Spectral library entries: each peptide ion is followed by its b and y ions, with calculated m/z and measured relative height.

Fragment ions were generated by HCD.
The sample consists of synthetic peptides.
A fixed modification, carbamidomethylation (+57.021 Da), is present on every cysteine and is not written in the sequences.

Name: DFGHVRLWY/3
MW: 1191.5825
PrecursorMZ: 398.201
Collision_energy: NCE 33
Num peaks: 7
182.081 999 y1
356.680 250 b6 2+
437.240 415 y6 2+
465.751 312 y7 2+
637.346 297 y4
712.353 141 b6
736.414 621 y5

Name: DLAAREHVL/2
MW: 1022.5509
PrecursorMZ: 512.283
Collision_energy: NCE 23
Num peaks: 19
132.102 7 y1
229.118 103 b2
231.170 124 y2
300.155 42 b3
362.709 12 y6 2+
368.229 21 y3
371.193 10 b4
397.201 646 b7 2+
398.227 123 y7 2+
446.735 999 b8 2+
454.769 149 y8 2+
497.272 13 y4
527.294 16 b5
653.373 33 y5
656.336 38 b6
724.410 91 y6
793.395 420 b7
795.447 200 y7
892.464 11 b8

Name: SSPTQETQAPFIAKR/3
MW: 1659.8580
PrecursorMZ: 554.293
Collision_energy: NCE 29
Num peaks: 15
175.071 242 b2
175.119 219 y1
366.232 835 y6 2+
374.251 166 y3
401.750 159 y7 2+
487.335 172 y4
516.303 66 y9 2+
580.825 140 y10 2+
634.404 193 y5
644.854 243 y11 2+
695.378 485 y12 2+
731.456 999 y6
743.904 936 y13 2+
802.493 263 y7
1031.600 100 y9

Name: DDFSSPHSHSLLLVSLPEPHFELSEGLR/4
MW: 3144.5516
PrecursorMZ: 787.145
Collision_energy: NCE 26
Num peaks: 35
175.119 16 y1
231.061 47 b2
345.224 21 y3
378.130 62 b3
465.162 23 b4
470.905 18 y12 3+
505.702 17 b9 2+
544.280 49 y9 2+
549.218 178 b10 2+
561.299 20 y5
592.807 574 y10 2+
605.760 337 b11 2+
662.302 731 b12 2+
674.383 48 y6
705.854 999 y12 2+
718.844 367 b13 2+
762.396 195 y13 2+
768.378 132 b14 2+
787.425 825 y21 3+
805.912 627 y14 2+
811.894 90 b15 2+
855.446 610 y15 2+
865.462 117 y23 3+
894.473 49 y24 3+
911.989 337 y16 2+
923.484 132 y25 3+
950.494 113 y8
968.531 128 y17 2+
972.507 64 y26 3+
1068.589 19 y19 2+
1097.428 22 b10
1184.606 150 y10
1210.512 72 b11
1323.596 53 b12
1410.701 159 y12

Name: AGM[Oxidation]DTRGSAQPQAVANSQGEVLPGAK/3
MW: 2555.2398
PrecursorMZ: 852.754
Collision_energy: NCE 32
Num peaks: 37
129.066 20 b2
147.113 32 y1
218.150 38 y2
275.171 56 y3
357.213 5 y7 2+
372.224 999 y4
449.753 5 y9 2+
485.308 183 y5
496.217 57 b10 2+
544.743 101 b11 2+
584.377 73 y6
608.772 320 b12 2+
644.291 361 b13 2+
693.825 57 b14 2+
705.298 9 b7
713.419 27 y7
729.344 29 b15 2+
770.441 192 y8
786.365 14 b16 2+
792.331 27 b8
829.881 15 b17 2+
863.368 27 b9
898.499 57 y9
922.421 10 b19 2+
985.531 115 y10
991.426 382 b10
1083.567 20 y22 2+
1088.479 21 b11
1099.574 154 y11
1170.611 172 y12
1216.537 41 b12
1269.680 50 y13
1287.575 58 b13
1340.717 22 y14
1386.643 57 b14
1457.680 33 b15
1571.723 10 b16

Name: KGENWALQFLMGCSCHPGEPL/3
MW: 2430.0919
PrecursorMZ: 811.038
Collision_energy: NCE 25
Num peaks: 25
132.102 17 y1
229.155 999 y2
343.666 34 b6 2+
400.208 64 b7 2+
464.238 134 b8 2+
512.271 162 y5
537.772 232 b9 2+
594.314 150 b10 2+
622.746 112 y11 2+
649.330 53 y6
679.289 38 y12 2+
686.326 186 b6
688.345 69 b12 2+
799.410 174 b7
809.361 109 y7
896.393 153 y8
927.468 403 b8
1056.424 139 y9
1074.537 413 b9
1101.979 746 b19 2+
1113.445 609 y10
1187.621 222 b10
1244.486 383 y11
1318.661 83 b11
1357.570 38 y12

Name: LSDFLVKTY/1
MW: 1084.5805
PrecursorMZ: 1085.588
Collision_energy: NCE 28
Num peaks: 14
201.123 22 b2
283.129 58 y2
316.150 225 b3
411.224 947 y3
463.219 941 b4
510.292 413 y4
576.303 929 b5
623.376 92 y5
675.371 667 b6
770.445 132 y6
803.466 182 b7
885.472 55 y7
904.514 999 b8
972.504 20 y8